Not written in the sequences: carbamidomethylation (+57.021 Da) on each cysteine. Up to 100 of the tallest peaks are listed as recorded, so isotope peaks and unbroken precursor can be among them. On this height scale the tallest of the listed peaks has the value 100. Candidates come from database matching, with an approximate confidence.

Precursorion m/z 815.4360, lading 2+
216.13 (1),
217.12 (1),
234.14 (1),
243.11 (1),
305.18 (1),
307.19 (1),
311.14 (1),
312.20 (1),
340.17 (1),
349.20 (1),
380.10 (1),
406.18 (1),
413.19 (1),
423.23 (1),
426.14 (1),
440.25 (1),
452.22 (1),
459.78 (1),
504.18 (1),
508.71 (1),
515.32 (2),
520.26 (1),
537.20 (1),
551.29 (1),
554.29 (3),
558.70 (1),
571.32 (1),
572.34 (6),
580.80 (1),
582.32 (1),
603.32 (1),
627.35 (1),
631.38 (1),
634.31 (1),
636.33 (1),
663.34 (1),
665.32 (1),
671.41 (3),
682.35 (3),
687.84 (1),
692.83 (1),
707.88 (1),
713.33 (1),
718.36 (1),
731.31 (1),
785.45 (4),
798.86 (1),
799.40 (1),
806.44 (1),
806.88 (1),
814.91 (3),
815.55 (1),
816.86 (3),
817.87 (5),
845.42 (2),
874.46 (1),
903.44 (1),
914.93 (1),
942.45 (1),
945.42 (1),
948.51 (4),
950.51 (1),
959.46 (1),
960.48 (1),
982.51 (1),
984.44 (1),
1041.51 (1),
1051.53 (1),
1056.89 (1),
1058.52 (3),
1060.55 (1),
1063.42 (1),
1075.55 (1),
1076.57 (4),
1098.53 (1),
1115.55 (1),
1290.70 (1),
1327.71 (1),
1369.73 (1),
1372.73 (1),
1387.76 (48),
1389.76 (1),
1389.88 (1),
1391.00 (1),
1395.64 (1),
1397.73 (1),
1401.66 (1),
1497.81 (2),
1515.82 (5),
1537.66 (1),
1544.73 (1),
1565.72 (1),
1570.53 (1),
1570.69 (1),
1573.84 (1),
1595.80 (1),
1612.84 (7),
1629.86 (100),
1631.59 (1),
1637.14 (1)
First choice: GGQPK[hydroxyisobutyryl]QYNVGPLASK
Reliability: fairly high, 85%
Other candidates: n/a
PTMs: hydroxyisobutyrylation on K5
Formula: C72H116N20O23
Calculated mass: 1628.8522 Da
Share of listed intensity explained: 82%
Backbone bonds with an ion: 11 of 14
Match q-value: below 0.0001
Protein match: Fibronectin (Fn1, P11276)
Position in protein: 1035-1049
Order taken from the database: P11-L12, S14-K15
Peaks accounted for: 234.14 y2 | 305.18 y3 | 515.32 y5 | 572.34 y6 | 671.41 y7 | 785.45 y8 | 948.51 y9 | 1076.57 y10 | 1290.70 y11 | 1387.76 y12 | 1515.82 y13 | 243.11 b3 | 554.29 b5 | 682.35 b6 | 845.42 b7 | 959.46 b8 | 1058.52 b9 | 1115.55 b10 | 216.13 y2-18 | 217.12 y2-17 | 1497.81 y13-18 | 665.32 b6-17 | 1041.51 b9-17 | 1098.53 b10-17 | 1629.86 p | 406.18 int QYN | 440.25 int QPK[hydroxyisobutyryl] | 603.32 int PK[hydroxyisobutyryl]QY

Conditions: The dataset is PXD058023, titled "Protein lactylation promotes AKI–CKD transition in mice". The biological material was derived from Mus musculus. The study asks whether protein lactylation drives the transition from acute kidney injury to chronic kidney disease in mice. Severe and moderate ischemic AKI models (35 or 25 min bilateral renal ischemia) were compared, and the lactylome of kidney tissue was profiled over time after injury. Experimental condition: material: kidney. Digested with trypsin. The spectra were recorded on timsTOF Pro. Peaks come from MaxQuant's processed lists, in which most multiply charged fragments are given as 1+.